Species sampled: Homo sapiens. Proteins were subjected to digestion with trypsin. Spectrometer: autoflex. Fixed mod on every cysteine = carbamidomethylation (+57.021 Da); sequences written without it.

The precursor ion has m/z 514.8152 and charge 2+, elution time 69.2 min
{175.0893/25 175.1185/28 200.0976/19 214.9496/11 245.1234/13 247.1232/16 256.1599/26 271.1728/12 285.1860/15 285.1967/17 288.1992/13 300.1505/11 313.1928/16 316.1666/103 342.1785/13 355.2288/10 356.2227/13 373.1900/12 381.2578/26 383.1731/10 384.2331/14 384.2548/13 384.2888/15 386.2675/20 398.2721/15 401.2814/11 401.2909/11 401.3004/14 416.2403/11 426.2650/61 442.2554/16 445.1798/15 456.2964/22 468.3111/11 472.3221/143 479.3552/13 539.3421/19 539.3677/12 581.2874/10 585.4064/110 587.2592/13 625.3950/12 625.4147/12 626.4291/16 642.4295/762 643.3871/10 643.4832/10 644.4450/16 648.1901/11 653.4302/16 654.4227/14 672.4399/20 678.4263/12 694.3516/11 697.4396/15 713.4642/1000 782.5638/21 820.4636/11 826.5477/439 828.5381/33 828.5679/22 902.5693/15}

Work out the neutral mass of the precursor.
1027.616 Da, where the mass equals 2 times (m/z − 1.00728).

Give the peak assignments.
y1 +R at 175.1185, y2 +L at 288.1992, y4 +AL at 472.3221, y5 +L at 585.4064, y6 +G at 642.4295, y7 +A at 713.4642, y8 +I at 826.5477, b3 +AMI at 316.1666, y2-NH3 at 271.1728, y3-NH3 at 384.2548, y6-NH3 at 625.3950, a2 at 175.0893, int. MIAG at 373.1900

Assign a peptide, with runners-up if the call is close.
AMIAGLALLR, very high

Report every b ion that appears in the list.
b3.

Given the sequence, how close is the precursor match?
Expected m/z 514.8179; deviation -5.2 ppm.

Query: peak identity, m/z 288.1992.
The peak at m/z 288.1992 is assigned to y2, which represents the last 2 residues (LR), charge 1+.